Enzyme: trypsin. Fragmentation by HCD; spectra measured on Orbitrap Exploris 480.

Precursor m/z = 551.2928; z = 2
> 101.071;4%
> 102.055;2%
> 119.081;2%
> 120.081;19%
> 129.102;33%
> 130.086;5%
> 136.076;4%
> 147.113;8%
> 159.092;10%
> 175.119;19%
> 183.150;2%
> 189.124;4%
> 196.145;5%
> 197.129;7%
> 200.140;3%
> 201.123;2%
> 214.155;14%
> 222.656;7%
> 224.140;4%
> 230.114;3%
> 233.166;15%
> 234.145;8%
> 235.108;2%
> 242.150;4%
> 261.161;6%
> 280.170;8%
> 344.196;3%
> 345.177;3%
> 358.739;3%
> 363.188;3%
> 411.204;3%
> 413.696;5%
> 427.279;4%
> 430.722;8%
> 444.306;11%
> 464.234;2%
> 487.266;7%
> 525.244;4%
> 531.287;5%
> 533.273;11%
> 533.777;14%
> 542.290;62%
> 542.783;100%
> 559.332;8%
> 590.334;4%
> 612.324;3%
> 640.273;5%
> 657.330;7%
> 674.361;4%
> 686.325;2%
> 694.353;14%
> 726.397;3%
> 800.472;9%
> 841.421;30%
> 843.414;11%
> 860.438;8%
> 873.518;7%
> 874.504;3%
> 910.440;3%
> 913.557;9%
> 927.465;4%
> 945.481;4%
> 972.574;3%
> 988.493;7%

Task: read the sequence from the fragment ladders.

Precursor: m/z 551.2928; charge: 2+; neutral mass: 1100.571 Da.

The y-ion series, read from the C-terminus, with a start of 19.018 (water plus a proton):
y1 175.119: +156.101 = R
y 531.287: +356.168 = a stretch of undetermined residues
y 694.353: +163.066 = Y
y 841.421: +147.068 = F
y 988.493: +147.072 = F
Whole peptide (MH+) minus the last y ion: 113.09 = L/I

From a start of one proton (1.007), the b ions read from the N-terminal end:
b2 261.161: +260.154 = a gap (could be F + L/I, in either order)
b 927.465: +666.304 = a stretch of undetermined residues
The gap from the last b ion to the whole peptide (MH+, less water) is 156.10, which corresponds to R

That gives LFFY{356.168}R; these steps do not settle the rest. Read L as L or I.

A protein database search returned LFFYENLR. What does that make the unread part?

Gap 356.168 -> ENL (356.170)
The peptide's calculated mass is 1100.565 Da.

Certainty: 0.99
Explained peaks: imm. E (102.06), imm. F (120.08), imm. Y (136.08), y_1 (175.12), a_2 (233.17), b_2 (261.16), y_4 (531.29), prec-H2O^2 (542.29), prec-NH3^2 (542.78), y_5 (694.35), y_6 (841.42), b_7-NH3 (910.44), b_7 (927.47), y_7 (988.49)